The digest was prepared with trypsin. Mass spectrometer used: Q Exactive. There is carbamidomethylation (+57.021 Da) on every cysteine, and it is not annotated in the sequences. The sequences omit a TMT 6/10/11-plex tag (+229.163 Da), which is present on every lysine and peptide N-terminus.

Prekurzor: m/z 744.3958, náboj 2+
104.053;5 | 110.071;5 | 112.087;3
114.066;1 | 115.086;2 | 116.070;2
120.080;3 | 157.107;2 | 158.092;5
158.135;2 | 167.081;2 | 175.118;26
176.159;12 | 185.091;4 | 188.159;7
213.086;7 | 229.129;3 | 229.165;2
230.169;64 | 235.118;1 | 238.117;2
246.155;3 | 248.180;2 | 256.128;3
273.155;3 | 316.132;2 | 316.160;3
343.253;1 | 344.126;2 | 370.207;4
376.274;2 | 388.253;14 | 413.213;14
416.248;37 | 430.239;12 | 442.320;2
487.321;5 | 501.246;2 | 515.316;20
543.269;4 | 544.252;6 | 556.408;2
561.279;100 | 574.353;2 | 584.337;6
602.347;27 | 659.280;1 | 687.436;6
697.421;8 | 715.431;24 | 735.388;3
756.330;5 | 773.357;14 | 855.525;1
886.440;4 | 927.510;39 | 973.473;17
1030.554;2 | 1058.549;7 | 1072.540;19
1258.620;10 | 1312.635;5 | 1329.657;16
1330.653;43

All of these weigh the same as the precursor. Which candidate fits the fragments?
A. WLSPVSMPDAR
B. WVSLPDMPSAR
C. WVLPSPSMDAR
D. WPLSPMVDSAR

Choice B, WVSLPDMPSAR. Ion types: b and y; matched: 5 for A, 14 for B, 6 for C and 4 for D.

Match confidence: near certain, 99%
Ions assigned: 561.279 [y5], 230.169 [intact tag], 927.510 [b6], 416.248 [b1], 602.347 [b3], 175.118 [y1], 715.431 [b4], 515.316 [b2], 1072.540 [y10], 973.473 [y9], 413.213 [y4-NH3], 773.357 [y7], 388.253 [a1], 430.239 [y4], 697.421 [b4-H2O], 213.086 [int PD], 1058.549 [b7], 687.436 [a4], 584.337 [b3-H2O], 544.252 [y5-NH3], 756.330 [y7-NH3], 487.321 [a2], 104.053 [imm M], 158.092 [y1-NH3], 886.440 [y8], 543.269 [y5-H2O], 185.091 [int PS], 229.129 [y2-NH3], 112.087 [imm R-NH3], 735.388 [parent-H2O++], 246.155 [y2], 256.128 [int PSA], 316.160 [y3-NH3], 238.117 [int PSA-H2O], 344.126 [int PDM], 574.353 [a3], 167.081 [int PS-H2O], 1030.554 [a7], 316.132 [int MPS], 157.107 [y1-H2O], 659.280 [y6-NH3]